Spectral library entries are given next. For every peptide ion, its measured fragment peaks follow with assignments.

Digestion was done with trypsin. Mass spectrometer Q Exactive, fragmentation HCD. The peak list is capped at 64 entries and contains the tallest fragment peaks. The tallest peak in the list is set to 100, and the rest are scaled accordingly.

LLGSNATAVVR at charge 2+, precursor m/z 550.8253
874.472   100 y9
199.180   79 a2
545.339   22 y5
175.119   19 y1
227.175   17 b2
616.375   15 y6
643.357   14
730.417   14 y7
817.451   13 y8
642.354   10
120.081   9
987.554   9 y10
444.291   8 y4
239.093   8
129.102   8
136.075   7
147.113   6
857.443   5 y9-NH3
856.457   5 y9-H2O
274.186   5 y2
110.071   5
373.255   4 y3
284.196   4 b3
873.415   4
207.765   3
167.056   3
158.092   3 y1-NH3
207.787   3
130.087   3
183.113   3
257.161   3 y2-NH3
193.096   3
157.133   3
186.087   3 internal NA
173.129   3
322.185   3
115.086   3
499.269   3
169.097   2
485.278   2
171.113   2 internal LG
207.808   2
258.144   2 internal LGS
201.124   2
428.732   2 y9-H2O²⁺
295.103   2
143.118   2 internal LG-CO
225.042   2
279.134   2
997.539   2
299.061   2
216.097   2
330.141   2 internal GSNA
416.259   2
355.066   2
308.090   2
207.733   2
468.251   2
202.755   2
145.061   2 internal GS
246.180   2
141.065   1
ID confidence: 99%

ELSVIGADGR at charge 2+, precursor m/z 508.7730
173.128   100 internal LS-CO
475.225   62 y5
588.309   55 y6
232.140   50 y2
215.138   44 a2
706.350   40
358.208   40
201.123   39 internal LS
774.409   38 y8
819.434   32
312.156   20 b3-H2O
365.218   13
159.112   12 internal SV-CO
687.377   12 y7
197.128   12
649.328   12
243.133   11 b2
225.123   11 b2-H2O
502.261   11
129.102   11
120.081   10
294.144   10
212.103   10
341.181   7
411.222   7 b4-H2O
393.212   7
383.228   7
141.102   7
187.107   7 internal SV
175.119   6 y1
445.240   6
128.107   5
688.357   5
185.165   5
801.421   5
261.155   5
418.205   5 y4
458.200   4 y5-NH3
330.172   4
147.113   4
158.092   4 y1-NH3
171.112   4 internal IG
340.198   4
129.066   4 internal GA
484.251   4
219.148   4
347.167   3 y3
323.170   3
157.133   3
113.107   3
230.113   3
226.119   3
130.086   3
284.161   2
571.284   2 y6-NH3
141.066   2
177.102   2
115.086   2
136.075   2
262.085   2
244.131   2
205.097   2
294.658   2 y6²⁺
170.117   2
ID confidence: 99%